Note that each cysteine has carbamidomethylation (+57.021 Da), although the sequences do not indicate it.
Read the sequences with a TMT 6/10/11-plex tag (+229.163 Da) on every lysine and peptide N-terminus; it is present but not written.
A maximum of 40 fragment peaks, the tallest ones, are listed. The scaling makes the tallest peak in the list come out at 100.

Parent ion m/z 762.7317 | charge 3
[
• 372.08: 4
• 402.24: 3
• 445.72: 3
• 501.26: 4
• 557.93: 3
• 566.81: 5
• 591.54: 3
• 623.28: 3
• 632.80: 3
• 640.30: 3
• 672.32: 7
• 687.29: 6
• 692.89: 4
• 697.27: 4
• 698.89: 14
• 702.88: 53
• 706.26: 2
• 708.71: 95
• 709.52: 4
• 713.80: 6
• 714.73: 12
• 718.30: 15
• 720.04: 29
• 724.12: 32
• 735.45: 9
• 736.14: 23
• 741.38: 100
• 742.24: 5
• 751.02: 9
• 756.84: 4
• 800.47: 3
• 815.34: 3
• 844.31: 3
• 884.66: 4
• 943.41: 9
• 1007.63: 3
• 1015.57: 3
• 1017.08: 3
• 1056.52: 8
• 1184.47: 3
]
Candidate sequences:
1) KSS(+79.97)M(+15.99)NQLQQWVNLR, 55%
2) KS(+79.97)SM(+15.99)NQLQQWVNLR, 45%
The fragments leave the site open.
Source protein: Pleckstrin homology domain-containing family A member 6 (PLEKHA6, Q9Y2H5)
Position in protein: 312-325
Observed mass: 2285.173 Da
Assignments for the leading candidate: 372.08 is b3-98^2+; 402.24 is y3; 445.72 is b4-98^2+; 501.26 is y4; 566.81 is b6-98^2+; 623.28 is b7-98^2+; 672.32 is b7^2+; 714.73 is y11-17^2+ or y11-18^2+; 736.14 is b8^2+; 756.84 is parent-18^3+; 800.47 is b9^2+; 815.34 is y6; 844.31 is b10-98^2+; 943.41 is y7; 1007.63 is b13-98^2+; 1056.52 is y8 or b13^2+; 1184.47 is y9

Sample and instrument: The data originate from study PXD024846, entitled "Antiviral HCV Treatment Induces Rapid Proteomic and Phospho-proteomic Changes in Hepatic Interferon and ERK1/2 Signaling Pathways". The origin of the sample is Homo sapiens. The study asks how the liver proteome and phosphoproteome change when chronic hepatitis C is treated with direct-acting antivirals. Paired liver biopsies from 8 patients, taken before and immediately after treatment, were TMT-labelled and analysed for global proteins and phosphopeptides. Sample conditions: material: liver biopsy; clinical group: chronic hepatitis C virus infection; treatment: before and after direct-acting antiviral therapy mixed in TMT plex. The data come from Orbitrap Fusion. Low-resolution MS/MS; allow 0.5 m/z on fragment masses.